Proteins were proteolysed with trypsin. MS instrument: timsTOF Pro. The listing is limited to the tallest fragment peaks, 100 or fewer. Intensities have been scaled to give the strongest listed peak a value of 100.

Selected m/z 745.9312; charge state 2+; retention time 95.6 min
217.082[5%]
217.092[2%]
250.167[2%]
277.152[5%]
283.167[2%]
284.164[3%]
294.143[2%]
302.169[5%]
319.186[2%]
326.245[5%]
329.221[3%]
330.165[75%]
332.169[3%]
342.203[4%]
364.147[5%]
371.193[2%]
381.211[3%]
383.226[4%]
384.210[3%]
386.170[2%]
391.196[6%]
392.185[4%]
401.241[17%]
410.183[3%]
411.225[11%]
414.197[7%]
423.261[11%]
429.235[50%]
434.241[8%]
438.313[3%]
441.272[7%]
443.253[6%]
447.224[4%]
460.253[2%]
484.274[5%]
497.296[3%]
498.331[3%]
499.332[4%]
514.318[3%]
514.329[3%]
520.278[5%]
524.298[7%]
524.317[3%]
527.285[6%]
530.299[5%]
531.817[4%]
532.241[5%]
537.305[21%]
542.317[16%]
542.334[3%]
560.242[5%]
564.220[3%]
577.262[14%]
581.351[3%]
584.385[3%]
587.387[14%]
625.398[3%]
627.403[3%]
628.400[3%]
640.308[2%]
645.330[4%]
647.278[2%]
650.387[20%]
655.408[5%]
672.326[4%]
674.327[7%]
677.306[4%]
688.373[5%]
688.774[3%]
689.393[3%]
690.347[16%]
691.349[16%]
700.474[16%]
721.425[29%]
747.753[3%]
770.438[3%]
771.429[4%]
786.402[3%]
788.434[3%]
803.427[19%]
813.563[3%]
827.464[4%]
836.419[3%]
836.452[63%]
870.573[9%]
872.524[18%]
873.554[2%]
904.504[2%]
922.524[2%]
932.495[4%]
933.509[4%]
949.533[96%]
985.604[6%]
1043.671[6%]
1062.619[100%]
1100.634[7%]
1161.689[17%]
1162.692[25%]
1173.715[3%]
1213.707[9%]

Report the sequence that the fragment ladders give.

The neutral mass of the precursor (m/z 745.9312, 2+) is 1489.848 Da.

The y series is read from the C-terminus and starts from water plus a proton (19.018):
y? 423.261: +404.243 = residues left unassigned
y? 537.305: +114.044 = N
y? 650.387: +113.082 = L/I
y? 721.425: +71.038 = A
y? 836.452: +115.027 = D
y? 949.533: +113.081 = L/I
y? 1062.619: +113.086 = L/I
y? 1161.689: +99.070 = V
Last y ion to whole peptide (MH+): 329.17 = residues left unassigned

From the N-terminus, the b series, with one proton (1.007) as its origin:
b2 217.082: +216.075 = tentatively D + T, or E + S, order unknown
b3 330.165: +113.083 = L/I
b4 429.235: +99.070 = V
b5 542.317: +113.082 = L/I
b6 655.408: +113.091 = L/I
b7 770.438: +115.030 = D

Sequence with mass gaps: <gap 216.075>LVLLDALN<gap 404.243>. Mass does not tell L from I, so L stands for either.

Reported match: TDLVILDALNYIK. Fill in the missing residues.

Gap 216.075 -> TD (216.075)
Gap 404.243 -> YIK (404.242)
The whole peptide comes to 1489.839 Da, against 1489.848 measured.

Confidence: 99%
Ion assignments: [(1062.619, "y9"), (949.533, "y8"), (330.165, "b3"), (836.452, "y7"), (429.235, "b4"), (721.425, "y6"), (1162.692, "y10 M+1"), (537.305, "y4"), (650.387, "y5"), (1161.689, "y10"), (401.241, "a4"), (542.317, "b5"), (423.261, "y3"), (411.225, "b4-18"), (441.272, "internal-DLVI"), (414.197, "internal-DALN"), (391.196, "internal-LNY"), (217.082, "b2"), (277.152, "internal-YI"), (655.408, "b6"), (302.169, "a3"), (520.278, "y4-17"), (326.245, "internal-LVI"), (342.203, "internal-ILD"), (531.817, "y9(2+)"), (770.438, "b7"), (581.351, "y10(2+)")]